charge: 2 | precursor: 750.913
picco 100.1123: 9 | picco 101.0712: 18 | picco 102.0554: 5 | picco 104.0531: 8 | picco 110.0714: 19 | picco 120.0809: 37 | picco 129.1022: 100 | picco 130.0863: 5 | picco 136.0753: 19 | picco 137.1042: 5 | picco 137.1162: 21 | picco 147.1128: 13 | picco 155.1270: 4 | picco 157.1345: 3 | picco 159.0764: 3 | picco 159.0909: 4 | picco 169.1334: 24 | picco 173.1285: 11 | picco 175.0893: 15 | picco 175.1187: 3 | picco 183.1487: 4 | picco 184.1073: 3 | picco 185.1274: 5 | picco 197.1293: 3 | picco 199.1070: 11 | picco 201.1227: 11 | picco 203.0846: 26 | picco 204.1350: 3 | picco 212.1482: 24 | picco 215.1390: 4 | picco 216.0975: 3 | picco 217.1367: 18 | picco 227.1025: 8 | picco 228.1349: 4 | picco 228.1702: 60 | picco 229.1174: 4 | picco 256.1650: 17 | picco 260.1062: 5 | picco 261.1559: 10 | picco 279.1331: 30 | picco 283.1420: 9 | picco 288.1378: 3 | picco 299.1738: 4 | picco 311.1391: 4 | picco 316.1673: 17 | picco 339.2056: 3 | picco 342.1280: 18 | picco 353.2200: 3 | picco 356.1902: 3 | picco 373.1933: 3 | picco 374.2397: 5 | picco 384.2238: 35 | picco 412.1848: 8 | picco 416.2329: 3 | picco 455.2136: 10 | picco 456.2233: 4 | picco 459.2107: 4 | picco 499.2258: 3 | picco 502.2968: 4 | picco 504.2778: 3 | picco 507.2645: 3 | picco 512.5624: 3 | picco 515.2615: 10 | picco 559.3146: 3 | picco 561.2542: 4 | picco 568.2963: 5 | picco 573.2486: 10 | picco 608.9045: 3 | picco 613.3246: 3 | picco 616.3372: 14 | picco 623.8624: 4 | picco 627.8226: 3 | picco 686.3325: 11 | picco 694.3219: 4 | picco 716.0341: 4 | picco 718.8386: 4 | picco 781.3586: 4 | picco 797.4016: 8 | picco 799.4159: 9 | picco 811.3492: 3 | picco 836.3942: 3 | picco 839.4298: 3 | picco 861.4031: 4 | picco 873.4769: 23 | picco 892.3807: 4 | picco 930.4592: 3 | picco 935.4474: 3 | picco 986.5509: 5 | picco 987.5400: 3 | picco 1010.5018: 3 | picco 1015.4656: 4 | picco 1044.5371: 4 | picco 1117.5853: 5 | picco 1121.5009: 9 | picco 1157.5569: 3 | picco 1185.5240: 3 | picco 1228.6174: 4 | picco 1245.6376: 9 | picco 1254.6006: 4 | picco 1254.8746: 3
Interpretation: (+57.02)-VVQMLGSLGGQINK, 0.70; else anything else, 0.30
Observed mass: 1499.811 Da
Fragment assignments:
m/z 101.0712: imm Q
m/z 104.0531: imm M
m/z 129.1022: a1
m/z 130.0863: y1-NH3
m/z 147.1128: y1
m/z 228.1349: internal LGG
m/z 228.1702: a2
m/z 256.1650: b2
m/z 261.1559: y2
m/z 356.1902: internal QIN
m/z 374.2397: y3
m/z 384.2238: b3
m/z 502.2968: y4
m/z 515.2615: b4
m/z 559.3146: y5
m/z 616.3372: y6
m/z 799.4159: y8-NH3
m/z 873.4769: y9
m/z 986.5509: y10
m/z 1117.5853: y11
m/z 1228.6174: y12-NH3
m/z 1245.6376: y12

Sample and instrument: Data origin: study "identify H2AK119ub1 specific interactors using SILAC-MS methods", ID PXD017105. Organism of origin: Homo sapiens. Recorded for this sample: strain: HEK293T; material: nuclear extract pull-down; extract: mononucleosome pull-down, in-gel digest; bait: H2AK119ub1 mononucleosome and unmodified H2A mononucleosome mixed. Protease used: trypsin. Fragmentation: HCD; instrument: Q Exactive.